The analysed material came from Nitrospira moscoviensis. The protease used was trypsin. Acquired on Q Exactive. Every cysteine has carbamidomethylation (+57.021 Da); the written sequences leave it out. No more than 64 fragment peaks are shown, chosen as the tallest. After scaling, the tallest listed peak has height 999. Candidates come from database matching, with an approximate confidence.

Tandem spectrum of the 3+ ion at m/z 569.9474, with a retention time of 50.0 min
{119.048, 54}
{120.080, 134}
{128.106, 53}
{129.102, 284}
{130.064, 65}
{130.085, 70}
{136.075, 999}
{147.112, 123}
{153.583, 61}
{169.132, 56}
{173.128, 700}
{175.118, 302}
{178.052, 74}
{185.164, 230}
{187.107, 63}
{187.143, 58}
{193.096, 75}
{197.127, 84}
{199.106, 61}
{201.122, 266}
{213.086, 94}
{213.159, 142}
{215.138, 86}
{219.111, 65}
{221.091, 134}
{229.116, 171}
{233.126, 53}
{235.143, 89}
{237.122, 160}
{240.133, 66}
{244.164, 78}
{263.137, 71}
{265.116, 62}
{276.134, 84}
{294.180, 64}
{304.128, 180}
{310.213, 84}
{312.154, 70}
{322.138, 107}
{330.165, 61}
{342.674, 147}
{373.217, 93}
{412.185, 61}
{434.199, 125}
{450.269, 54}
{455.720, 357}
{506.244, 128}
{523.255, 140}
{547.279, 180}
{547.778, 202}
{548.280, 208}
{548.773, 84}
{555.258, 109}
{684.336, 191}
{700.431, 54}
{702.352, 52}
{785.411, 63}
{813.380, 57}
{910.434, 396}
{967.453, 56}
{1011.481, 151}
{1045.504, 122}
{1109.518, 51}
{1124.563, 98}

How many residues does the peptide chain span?
It contains 15 residues.

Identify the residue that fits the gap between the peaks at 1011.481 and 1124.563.
Gap: 113.082 | Match: leucine or isoleucine (L/I) | Residue mass: 113.084

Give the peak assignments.
* 175.118 = y1 +R
* 434.199 = y4 +SGD
* 547.279 = y5 +L
* 684.336 = y6 +H
* 342.674 = y6++
* 813.380 = y7 +E
* 910.434 = y8 +P
* 455.720 = y8++
* 1011.481 = y9 +T
* 506.244 = y9++
* 1124.563 = y10 +I
* 221.091 = b2 +YG
* 322.138 = b3 +T
* 304.128 = b3-H2O
* 193.096 = a2
* 173.128 = internal-LS-CO
* 185.164 = internal-VI-CO
* 187.143 = internal-IT-CO
* 197.127 = internal-IT-H2O
* 199.106 = internal-TP
* 201.122 = internal-LS
* 213.159 = internal-VI
* 215.138 = internal-IT
* 235.143 = internal-YV-CO
* 237.122 = internal-TY-CO
* 263.137 = internal-YV
* 265.116 = internal-TY
* 136.075 = Y immonium

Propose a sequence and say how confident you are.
{"YGTYVITPEHLSGDR": "near certain"}

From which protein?
Uncharacterized protein (NITMOv2_0186, A0A0K2G6M7), residues 97 to 111.

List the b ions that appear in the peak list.
b2 and b3.

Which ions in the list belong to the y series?
y1, y4, y5, y6, y7, y8, y9 and y10.